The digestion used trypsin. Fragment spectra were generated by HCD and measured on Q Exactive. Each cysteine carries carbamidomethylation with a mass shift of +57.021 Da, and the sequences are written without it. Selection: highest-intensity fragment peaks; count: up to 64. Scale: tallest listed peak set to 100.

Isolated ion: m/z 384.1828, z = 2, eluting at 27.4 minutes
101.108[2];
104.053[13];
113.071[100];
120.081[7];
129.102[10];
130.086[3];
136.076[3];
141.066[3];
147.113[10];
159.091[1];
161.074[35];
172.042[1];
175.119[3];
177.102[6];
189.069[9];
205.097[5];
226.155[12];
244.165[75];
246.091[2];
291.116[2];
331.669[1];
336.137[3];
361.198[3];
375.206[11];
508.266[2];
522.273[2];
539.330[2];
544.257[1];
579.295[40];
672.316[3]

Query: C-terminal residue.
K (lysine).

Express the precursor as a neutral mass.
Subtract 1.00728 from the m/z and multiply the result by 2: 766.351 Da.

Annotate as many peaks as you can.
147.113 y1 | 244.165 y2 | 375.206 y3 | 522.273 y4 | 579.295 y5 | 189.069 b2 | 246.091 b3 | 129.102 y1-H2O | 130.086 y1-NH3 | 226.155 y2-H2O | 161.074 a2 | 177.102 internal-GF-CO | 205.097 internal-GF | 336.137 internal-MGF | 101.108 K immonium | 104.053 M immonium | 120.081 F immonium

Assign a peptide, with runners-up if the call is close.
- GMGFMPK	firm

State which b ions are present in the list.
b2 and b3.